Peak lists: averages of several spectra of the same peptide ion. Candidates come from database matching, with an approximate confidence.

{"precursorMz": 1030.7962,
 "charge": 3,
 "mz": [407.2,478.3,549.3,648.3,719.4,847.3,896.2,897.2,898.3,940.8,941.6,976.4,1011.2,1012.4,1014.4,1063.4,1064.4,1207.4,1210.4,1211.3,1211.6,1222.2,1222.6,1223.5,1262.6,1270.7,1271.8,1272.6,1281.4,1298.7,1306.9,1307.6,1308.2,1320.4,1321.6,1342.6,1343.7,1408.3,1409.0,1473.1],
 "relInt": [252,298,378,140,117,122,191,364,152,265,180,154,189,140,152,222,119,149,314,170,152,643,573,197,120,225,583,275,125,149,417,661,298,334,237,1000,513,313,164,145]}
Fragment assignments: y3+ (407.2), y4+ (478.3), y5+ (549.3), y6+ (648.3), y7+ (719.4), y8+ (847.3), b17-H2O++ (896.2), b8+ (897.2), b8+ M+1 (898.3), b18++ (940.8), y9+ (976.4), b9+ (1011.2), b19++ (1014.4), y10+ (1063.4), y10+ M+1 (1064.4), b11+ (1207.4), y11+ (1210.4), y11+ M+1 (1211.3), b23++ (1222.2), b24-H2O++ (1262.6), b24++ (1271.8), y12+ (1281.4), b25++ (1306.9), b12+ (1320.4), b12+ M+1 (1321.6), b26++ (1342.6), b27++ (1408.3), b28++ (1473.1)
Sequences that fit:
1. MGTM[Oxidation]DPTFNPVITDDSAAFSEQAVAAMEK - 60%
2. M[Oxidation]GTMDPTFNPVITDDSAAFSEQAVAAMEK - 35%
The site of the modification is ambiguous.

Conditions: Species: Escherichia coli. Fragment ions were generated by CID. Fragment m/z values are accurate only to about 0.5.